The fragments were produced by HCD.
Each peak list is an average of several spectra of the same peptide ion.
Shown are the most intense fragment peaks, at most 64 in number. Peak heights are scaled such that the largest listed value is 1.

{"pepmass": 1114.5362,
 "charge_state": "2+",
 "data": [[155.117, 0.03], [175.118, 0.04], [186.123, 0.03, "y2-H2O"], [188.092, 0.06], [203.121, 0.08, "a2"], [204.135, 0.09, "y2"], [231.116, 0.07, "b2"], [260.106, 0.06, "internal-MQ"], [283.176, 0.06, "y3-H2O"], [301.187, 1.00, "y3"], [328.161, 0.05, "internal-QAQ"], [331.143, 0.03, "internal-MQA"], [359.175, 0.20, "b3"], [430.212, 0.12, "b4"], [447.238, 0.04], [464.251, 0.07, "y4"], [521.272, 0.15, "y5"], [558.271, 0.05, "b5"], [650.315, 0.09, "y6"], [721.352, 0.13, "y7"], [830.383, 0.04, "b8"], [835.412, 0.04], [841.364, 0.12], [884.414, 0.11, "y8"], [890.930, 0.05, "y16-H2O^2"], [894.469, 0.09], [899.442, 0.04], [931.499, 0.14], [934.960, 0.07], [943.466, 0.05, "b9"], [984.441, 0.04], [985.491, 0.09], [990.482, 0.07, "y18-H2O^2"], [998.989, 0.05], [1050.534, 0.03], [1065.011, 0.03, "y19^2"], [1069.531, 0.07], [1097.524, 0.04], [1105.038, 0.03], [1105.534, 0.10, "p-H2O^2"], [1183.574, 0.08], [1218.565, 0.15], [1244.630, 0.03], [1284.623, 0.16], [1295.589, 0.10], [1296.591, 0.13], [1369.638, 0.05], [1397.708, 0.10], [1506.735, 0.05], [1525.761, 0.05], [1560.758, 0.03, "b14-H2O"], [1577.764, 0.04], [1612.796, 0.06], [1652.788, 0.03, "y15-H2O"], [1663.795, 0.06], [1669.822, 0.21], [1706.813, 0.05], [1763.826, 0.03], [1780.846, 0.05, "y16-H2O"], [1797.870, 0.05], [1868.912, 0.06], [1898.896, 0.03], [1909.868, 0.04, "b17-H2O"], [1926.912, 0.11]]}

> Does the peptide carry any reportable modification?
Yes. Modification entry: carboxymethylation on K12.

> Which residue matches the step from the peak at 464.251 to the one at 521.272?
Peak-to-peak difference 57.021; matches glycine (G), residue mass 57.021.

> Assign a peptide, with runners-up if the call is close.
* VMQAQGSQLTNK(+58.01)YAEGYPGK 99%

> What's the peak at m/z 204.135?
m/z 204.135: y2, the last 2 residues (GK), charge 1+.

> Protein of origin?
Serine hydroxymethyltransferase (glyA, P0A825), residues 43 to 62.

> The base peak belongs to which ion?
The peak at m/z 301.187 comes from y3, that is, the last 3 residues (PGK), charge 1+.